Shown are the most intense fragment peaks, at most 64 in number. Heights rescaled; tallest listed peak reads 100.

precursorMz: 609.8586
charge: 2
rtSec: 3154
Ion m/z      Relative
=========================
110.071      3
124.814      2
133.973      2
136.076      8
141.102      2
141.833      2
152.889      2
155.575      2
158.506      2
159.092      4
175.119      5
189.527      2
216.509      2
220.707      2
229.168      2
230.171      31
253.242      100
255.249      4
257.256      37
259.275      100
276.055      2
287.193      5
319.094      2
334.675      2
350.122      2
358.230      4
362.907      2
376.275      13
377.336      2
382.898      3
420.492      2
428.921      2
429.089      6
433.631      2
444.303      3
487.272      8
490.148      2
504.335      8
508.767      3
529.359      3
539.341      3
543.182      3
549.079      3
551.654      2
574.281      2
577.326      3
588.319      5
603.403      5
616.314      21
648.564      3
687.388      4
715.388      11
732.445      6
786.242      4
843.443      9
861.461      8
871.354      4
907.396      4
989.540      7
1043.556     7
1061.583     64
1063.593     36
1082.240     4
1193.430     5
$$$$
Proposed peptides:
1. [+229.1629]-GAEEVQK[+229.1629] [strong]
Formula: C47[13C]8H93N11[15N]2O17; Theoretical neutral mass: 1217.7021 Da; Error: +0.4 ppm; Bonds covered: 6 of 6; Protein match: Tryptophan--tRNA ligase, cytoplasmic (MGAL_10B021588, A0A8B6CDT5); Protein positions: 10-16; Taxon: Mytilus galloprovincialis; Neutral mass: 1217.703 Da
Ions assigned:
230.17,tag ion
287.19,b1+
358.23,b2+
376.28,y1+
487.27,b3+
504.34,y2+
588.32,a4+
603.40,y3+
616.31,b4+
687.39,a5+
715.39,b5+
732.45,y4+
843.44,b6+

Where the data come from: Sample source (organism): Mytilus galloprovincialis. Experimental condition: run type: fraction series; material: gills; mixed conditions: control, solvent control (acetone) and TDCPP 10 µg/L at 7 and 28 days; extract: high pH reversed-phase peptide fraction; fraction: fraction 1. The proteins had been digested by trypsin. Which instrument? LTQ Orbitrap Elite.